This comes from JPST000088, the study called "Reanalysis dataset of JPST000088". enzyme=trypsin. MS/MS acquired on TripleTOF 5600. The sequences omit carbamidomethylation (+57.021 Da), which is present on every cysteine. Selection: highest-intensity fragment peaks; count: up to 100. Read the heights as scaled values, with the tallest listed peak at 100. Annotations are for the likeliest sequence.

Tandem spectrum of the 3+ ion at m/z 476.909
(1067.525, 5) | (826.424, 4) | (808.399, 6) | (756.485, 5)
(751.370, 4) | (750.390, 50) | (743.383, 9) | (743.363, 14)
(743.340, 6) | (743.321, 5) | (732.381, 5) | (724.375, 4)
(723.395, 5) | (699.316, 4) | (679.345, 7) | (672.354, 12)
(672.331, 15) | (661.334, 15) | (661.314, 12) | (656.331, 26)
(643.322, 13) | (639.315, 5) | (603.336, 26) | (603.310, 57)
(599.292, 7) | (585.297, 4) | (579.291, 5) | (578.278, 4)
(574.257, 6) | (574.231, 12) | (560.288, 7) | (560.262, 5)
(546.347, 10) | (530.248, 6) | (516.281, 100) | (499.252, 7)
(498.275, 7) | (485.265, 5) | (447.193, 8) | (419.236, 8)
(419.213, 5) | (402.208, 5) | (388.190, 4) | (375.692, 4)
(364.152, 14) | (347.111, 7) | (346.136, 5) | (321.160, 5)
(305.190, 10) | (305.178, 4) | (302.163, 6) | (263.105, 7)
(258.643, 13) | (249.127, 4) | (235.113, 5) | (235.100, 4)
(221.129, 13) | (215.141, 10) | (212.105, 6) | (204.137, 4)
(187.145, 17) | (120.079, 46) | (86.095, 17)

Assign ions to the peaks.
ion	m/z
y2 +GK	204.137
y3 +T	305.178
y5 +PN	516.281
y5++	258.643
y6 +S	603.310
y6++	302.163
y7 +F	750.390
y7++	375.692
b2 +LT	215.141
b5 +FDT	578.278
y5-H2O	498.275
y5-NH3	499.252
y6-H2O	585.297
y7-H2O	732.381
b5-H2O	560.262
b6-H2O	661.314
b7-H2O	808.399
a2	187.145
internal PN	212.105
internal TF-CO	221.129
internal TF	249.127
internal FD	263.105
internal TFD	364.152
imm. L/I	86.095
imm. F	120.079

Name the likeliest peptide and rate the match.
LTFDTTFSPNTGK [99%]

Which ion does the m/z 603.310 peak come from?
The peak at m/z 603.310 is assigned to y6, which represents the last 6 residues (SPNTGK), charge 1+.

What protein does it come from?
Non-selective voltage-gated ion channel VDAC2 (VDAC2, P45880), residues 108 to 120.

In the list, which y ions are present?
y2, y3, y5, y6 and y7.

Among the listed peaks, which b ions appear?
b2 and b5.